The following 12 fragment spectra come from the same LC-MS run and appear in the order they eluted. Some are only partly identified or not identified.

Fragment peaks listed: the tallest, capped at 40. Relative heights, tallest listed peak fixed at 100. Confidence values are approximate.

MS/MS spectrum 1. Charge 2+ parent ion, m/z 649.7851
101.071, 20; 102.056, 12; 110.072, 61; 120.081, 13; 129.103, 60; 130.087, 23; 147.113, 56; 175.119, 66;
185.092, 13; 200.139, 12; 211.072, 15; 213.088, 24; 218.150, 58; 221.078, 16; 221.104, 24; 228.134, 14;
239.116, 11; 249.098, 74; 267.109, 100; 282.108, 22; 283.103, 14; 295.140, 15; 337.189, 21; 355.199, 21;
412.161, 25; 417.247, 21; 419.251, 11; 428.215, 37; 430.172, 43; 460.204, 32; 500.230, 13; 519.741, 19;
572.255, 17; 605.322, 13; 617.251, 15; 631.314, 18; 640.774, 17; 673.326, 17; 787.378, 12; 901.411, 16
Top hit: VC[Carbamidomethyl]HNNPNEASR as its M+1 isotope 75%
What each peak is: y1 at 175.119, y6 at 673.326, y7 at 787.378, y8 at 901.411, y9²⁺ at 519.741, prec-NH3²⁺ at 640.774, immonium E at 102.056, immonium H at 110.072

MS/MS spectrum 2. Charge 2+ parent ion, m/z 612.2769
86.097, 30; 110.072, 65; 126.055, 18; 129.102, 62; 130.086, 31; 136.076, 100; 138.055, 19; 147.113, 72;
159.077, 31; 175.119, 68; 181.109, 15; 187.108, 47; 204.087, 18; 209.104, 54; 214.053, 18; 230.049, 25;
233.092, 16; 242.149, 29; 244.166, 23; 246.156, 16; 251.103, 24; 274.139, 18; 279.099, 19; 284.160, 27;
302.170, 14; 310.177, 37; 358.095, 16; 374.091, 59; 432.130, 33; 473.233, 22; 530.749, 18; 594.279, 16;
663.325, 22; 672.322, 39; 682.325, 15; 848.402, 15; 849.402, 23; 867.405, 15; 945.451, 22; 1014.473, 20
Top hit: YDSK[Carboxymethyl]SSSTYK 75%
What each peak is: y1 at 147.113, y2 at 310.177, y6 at 672.322, y8 at 945.451, y8²⁺ at 473.233, y9²⁺ at 530.749, b2 at 279.099, y1-H2O at 129.102, y1-NH3 at 130.086, a2 at 251.103, immonium Y at 136.076

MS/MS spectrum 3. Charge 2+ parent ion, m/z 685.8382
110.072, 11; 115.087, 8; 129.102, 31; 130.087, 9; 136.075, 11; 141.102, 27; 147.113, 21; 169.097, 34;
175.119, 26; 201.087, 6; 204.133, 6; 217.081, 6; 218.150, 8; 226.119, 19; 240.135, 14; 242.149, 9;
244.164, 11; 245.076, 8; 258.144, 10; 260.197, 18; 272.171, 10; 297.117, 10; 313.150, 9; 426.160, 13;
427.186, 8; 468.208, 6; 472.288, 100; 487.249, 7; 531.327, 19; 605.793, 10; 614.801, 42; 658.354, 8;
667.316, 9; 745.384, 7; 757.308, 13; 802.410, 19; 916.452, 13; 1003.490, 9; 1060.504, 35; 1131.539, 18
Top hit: AAPAGSNGSADPTVR 99%
Mods: none | Intensity explained: 61% | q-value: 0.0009 | Peptide ends: one end was not made by the enzyme
What each peak is: y1 at 175.119, y4 at 472.288, y6 at 658.354, y7 at 745.384, y8 at 802.410, y9 at 916.452, y10 at 1003.490, y11 at 1060.504, y12 at 1131.539, y13²⁺ at 614.801, b3 at 240.135, y13-H2O²⁺ at 605.793, a2 at 115.087, internal AP-CO at 141.102, internal AP at 169.097, internal PAG at 226.119, internal PAGS at 313.150

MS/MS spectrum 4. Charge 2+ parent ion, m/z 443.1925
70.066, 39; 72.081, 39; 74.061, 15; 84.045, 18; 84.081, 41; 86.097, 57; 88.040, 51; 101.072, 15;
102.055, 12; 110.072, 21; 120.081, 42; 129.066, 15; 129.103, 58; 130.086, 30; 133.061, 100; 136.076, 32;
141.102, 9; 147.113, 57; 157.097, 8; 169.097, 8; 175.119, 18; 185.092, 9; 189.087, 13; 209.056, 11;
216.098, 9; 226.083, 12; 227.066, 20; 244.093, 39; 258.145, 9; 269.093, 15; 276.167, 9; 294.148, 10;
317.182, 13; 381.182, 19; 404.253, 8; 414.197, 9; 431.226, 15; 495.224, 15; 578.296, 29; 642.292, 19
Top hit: NEFNAM[Dioxidation]K 90%
Mods: dioxidation on M6 | Intensity explained: 40% | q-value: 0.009 | Protein match: Protein-tyrosine phosphatase (C33H5.16, Q18415) | Location: 53-59
What each peak is: y1 at 147.113, y3 at 381.182, y4 at 495.224, y5 at 642.292, b2 at 244.093, y1-H2O at 129.103, y1-NH3 at 130.086, b2-H2O at 226.083, b2-NH3 at 227.066, a2 at 216.098, immonium E-H2O at 84.045, immonium K-NH3 at 84.081, immonium E at 102.055, immonium F at 120.081

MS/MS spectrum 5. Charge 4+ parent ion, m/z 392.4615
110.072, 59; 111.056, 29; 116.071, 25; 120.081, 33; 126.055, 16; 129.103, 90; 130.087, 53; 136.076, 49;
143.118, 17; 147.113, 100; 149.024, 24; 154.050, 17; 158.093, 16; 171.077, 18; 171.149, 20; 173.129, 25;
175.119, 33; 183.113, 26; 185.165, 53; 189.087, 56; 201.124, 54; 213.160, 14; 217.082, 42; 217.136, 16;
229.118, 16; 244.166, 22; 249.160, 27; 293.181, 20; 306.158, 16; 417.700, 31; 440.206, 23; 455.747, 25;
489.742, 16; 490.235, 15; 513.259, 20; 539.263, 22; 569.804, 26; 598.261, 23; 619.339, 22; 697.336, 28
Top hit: LSEVIN[Deamidated]NRHENIK 85%; else LSEVINN[Deamidated]RHENIK 5%
The peaks do not settle the modification site.
Mods: deamidation on N6 | Intensity explained: 40% | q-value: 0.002 | Protein match: Probable glycerol-3-phosphate dehydrogenase 2 (gpdh-2, P34517) | Location: 83-95
What each peak is for the leading candidate: y1 at 147.113, y7²⁺ at 455.747, y8²⁺ at 513.259, y9²⁺ at 569.804, y10²⁺ at 619.339, b2 at 201.124, y1-H2O at 129.103, y1-NH3 at 130.087, b2-H2O at 183.113, a2 at 173.129, immonium H at 110.072

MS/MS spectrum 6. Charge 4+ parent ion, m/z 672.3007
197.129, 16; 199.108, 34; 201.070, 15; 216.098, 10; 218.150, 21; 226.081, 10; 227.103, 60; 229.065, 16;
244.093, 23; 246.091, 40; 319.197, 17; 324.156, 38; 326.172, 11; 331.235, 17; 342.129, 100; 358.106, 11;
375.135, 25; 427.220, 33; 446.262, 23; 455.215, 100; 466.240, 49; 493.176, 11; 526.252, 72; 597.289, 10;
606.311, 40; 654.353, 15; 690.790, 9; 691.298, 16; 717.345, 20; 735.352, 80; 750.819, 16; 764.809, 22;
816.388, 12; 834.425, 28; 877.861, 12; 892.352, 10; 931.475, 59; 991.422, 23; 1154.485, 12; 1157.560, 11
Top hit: MNEYGTSGEHEHGVPEPVEGTETAK as its M+1 isotope 90%
Mods: none | Intensity explained: 52% | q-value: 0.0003 | Protein match: Cleft lip and palate transmembrane protein 1 homolog (C36B7.6, Q966P8) | Location: 565-589
What each peak is: y2 at 218.150, y3 at 319.197, y6 at 606.311, y7 at 735.352, y8 at 834.425, y9 at 931.475, y9²⁺ at 466.240, y11 at 1157.560, b2 at 246.091, b3 at 375.135, b14²⁺ at 764.809, b16²⁺ at 877.861, y7-H2O at 717.345, b2-NH3 at 229.065, b3-NH3 at 358.106, internal PEP at 324.156, internal VPE at 326.172, internal EPVE at 455.215

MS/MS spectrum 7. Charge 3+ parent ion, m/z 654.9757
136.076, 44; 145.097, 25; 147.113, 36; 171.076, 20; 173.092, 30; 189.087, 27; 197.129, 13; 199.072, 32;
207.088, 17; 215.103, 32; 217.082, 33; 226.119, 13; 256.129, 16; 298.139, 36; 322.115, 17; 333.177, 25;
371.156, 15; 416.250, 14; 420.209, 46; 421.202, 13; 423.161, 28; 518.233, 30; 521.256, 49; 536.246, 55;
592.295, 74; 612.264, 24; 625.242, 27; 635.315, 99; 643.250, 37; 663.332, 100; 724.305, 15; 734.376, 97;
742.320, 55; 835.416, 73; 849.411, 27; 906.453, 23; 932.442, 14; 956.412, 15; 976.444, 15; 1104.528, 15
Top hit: C[Carbamidomethyl]H[Oxidation]DTLVVDTATAAATSGEK 70%
What each peak is: y1 at 147.113, y3 at 333.177, y4 at 420.209, y5 at 521.256, y6 at 592.295, y7 at 663.332, y8 at 734.376, y9 at 835.416, y10 at 906.453, b5 at 643.250, b6 at 742.320, b7²⁺ at 421.202, b8 at 956.412, y12-H2O at 1104.528, b5-H2O at 625.242, b6-H2O at 724.305, internal TA-CO at 145.097, internal TS-H2O at 171.076, internal TA at 173.092, internal TS at 189.087, internal DT-H2O at 199.072, internal VD at 215.103, internal DT at 217.082

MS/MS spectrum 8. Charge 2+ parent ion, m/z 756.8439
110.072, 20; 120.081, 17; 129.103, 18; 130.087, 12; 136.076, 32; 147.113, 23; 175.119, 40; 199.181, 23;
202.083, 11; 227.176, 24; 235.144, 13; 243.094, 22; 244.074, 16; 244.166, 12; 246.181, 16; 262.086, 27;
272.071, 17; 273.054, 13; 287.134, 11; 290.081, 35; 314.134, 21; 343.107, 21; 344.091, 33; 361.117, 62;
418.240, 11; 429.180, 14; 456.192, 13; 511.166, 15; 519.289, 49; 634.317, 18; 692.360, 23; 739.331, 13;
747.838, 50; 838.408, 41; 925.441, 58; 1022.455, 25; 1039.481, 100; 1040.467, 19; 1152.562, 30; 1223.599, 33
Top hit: Q[Deamidated]C[Carbamidomethyl]AINSGFDTSGVR 99%
Mods: deamidation on Q1 and carbamidomethylation on C2 | Intensity explained: 67% | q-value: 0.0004 | Protein match: DB domain-containing protein (CELE_F55H12.4, P90889) | Location: 171-184
What each peak is: y1 at 175.119, y4 at 418.240, y5 at 519.289, y6 at 634.317, y8 at 838.408, y9 at 925.441, y10 at 1039.481, y11 at 1152.562, y12 at 1223.599, b2 at 290.081, b3 at 361.117, y10-NH3 at 1022.455, b2-H2O at 272.071, b2-NH3 at 273.054, b3-H2O at 343.107, b3-NH3 at 344.091, b4-H2O at 456.192, a2 at 262.086, prec-H2O²⁺ at 747.838, internal NS at 202.083, immonium F at 120.081

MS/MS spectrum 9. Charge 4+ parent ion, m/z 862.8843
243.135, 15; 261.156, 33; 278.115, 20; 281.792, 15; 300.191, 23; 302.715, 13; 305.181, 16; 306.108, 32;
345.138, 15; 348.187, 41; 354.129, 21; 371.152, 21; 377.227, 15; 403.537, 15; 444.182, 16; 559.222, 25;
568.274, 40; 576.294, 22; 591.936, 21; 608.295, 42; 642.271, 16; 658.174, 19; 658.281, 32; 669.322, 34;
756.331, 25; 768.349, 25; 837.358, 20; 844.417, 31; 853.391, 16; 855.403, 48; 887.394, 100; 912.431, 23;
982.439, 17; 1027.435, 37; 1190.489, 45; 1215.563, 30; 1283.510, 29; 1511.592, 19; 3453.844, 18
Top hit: VETWNHQSGDEYNLPSVC[Carbamidomethyl]DPNHVQSTM[Oxidation]SAK as its M+2 isotope 60%
What each peak is: y3 at 305.181, y7 at 768.349, y11 at 1215.563, y11²⁺ at 608.295, y16²⁺ at 887.394, y16³⁺ at 591.936, b8 at 982.439, b11 at 1283.510, b11²⁺ at 642.271, b14²⁺ at 837.358, y6-CH4SO at 576.294, internal M[Oxidation]SA at 306.108

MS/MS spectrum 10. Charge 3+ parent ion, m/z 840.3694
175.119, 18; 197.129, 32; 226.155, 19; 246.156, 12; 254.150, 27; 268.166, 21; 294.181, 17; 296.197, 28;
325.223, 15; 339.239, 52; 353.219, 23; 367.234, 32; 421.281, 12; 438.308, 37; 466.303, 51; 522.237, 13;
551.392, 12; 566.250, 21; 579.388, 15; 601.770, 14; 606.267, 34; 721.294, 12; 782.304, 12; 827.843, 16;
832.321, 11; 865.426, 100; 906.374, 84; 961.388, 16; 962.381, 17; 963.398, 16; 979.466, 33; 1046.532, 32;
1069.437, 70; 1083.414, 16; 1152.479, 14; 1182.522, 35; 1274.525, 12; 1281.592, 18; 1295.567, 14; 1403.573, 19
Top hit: no confident match

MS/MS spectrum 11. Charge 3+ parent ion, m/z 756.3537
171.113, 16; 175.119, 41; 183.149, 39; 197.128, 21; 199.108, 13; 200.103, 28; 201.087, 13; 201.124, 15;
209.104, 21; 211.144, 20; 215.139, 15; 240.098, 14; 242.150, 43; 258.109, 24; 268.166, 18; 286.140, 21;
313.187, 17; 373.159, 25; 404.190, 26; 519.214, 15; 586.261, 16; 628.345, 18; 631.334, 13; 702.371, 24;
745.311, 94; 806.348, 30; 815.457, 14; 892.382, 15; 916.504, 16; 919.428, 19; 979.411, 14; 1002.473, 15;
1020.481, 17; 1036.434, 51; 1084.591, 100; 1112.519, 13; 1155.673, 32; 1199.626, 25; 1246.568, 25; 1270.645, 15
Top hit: AHTFEYGITPLGSFPEDNDR as its M+1 isotope 99%
Mods: none | Intensity explained: 56% | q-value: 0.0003 | Protein match: DM13 domain-containing protein (XG314, G5EBU2) | Location: 87-106
What each peak is: y1 at 175.119, y3 at 404.190, y4 at 519.214, y6 at 745.311, y6²⁺ at 373.159, y7 at 892.382, y8 at 979.411, y9 at 1036.434, y11 at 1246.568, b2 at 209.104, b5 at 586.261, b7 at 806.348, b8 at 919.428, b9 at 1020.481, b9-H2O at 1002.473, internal GI at 171.113, internal PL-CO at 183.149, internal IT-H2O at 197.128, internal TP at 199.108, internal PL at 211.144, internal IT at 215.139, internal PLG at 268.166

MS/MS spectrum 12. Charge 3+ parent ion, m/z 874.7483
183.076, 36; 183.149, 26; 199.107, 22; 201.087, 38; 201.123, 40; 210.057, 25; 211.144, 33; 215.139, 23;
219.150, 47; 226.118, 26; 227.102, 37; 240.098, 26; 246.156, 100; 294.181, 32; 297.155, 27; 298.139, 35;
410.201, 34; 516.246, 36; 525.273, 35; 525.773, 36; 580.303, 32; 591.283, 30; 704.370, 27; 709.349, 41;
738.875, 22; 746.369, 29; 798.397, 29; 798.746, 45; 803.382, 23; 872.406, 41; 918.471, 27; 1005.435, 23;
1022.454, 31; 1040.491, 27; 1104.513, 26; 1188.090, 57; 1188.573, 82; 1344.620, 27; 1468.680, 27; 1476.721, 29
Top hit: VFANEM[Oxidation]NSLIAATEQNYEATNFK as its M+1 isotope 90%
Mods: oxidation on M6 | Intensity explained: 28% | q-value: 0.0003 | Protein match: Leucine--tRNA ligase (lars-1, Q09996) | Location: 799-821
What each peak is: y2 at 294.181, y5 at 580.303, y6 at 709.349, y7 at 872.406, y11 at 1344.620, b9 at 1022.454, y13-H2O at 1468.680, b9-NH3 at 1005.435, b11-H2O at 1188.573, a2 at 219.150

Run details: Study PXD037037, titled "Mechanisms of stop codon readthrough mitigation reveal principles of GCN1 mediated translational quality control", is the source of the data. The study covers Caenorhabditis elegans and Homo sapiens. Digest: trypsin. Instrument: Q Exactive HF; fragmentation: HCD.